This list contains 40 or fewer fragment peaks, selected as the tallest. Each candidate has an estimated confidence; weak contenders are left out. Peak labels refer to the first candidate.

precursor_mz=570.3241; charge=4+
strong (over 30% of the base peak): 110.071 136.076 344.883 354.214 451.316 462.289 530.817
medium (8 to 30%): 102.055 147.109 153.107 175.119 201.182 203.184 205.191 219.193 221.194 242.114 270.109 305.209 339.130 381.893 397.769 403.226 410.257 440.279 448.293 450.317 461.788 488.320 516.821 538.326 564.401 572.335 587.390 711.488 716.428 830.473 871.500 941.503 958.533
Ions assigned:
  175.12 y1 +R
  488.32 y4 +SIL
  587.39 y5 +V
  716.43 y6 +E
  830.47 y7 +N
  958.53 y8 +Q
  397.77 b2++ +[+304.2054]-GK[+304.2054]
  462.29 b3++ +E
  530.82 b4++ +H
  354.21 b4+++
  403.23 b5+++ +M[+15.9949]
  941.50 y8-NH3
  102.06 imm(E)
  110.07 imm(H)
  305.21 cleaved tag
Top candidate: [+304.2054]-GK[+304.2054]EHM[+15.9949]IQNEVSILR 99%
Formula: C84[13C]14H168N28[15N]2O29S | Monoisotopic mass: 2277.2725 Da | Bonds covered: 10 of 13 | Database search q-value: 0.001 | Precursor neutral mass: 2277.267 Da | Order not fixed by the main ion series: G1-K2, S11-L13

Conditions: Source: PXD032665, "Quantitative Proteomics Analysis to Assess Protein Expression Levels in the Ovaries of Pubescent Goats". The specimen is from Capra hircus. Conditions of this sample: strain: Anhui white goat; material: ovary; itraq mix: prepubertal and pubertal ovaries. Enzyme: trypsin. The measurements were made on Q Exactive HF.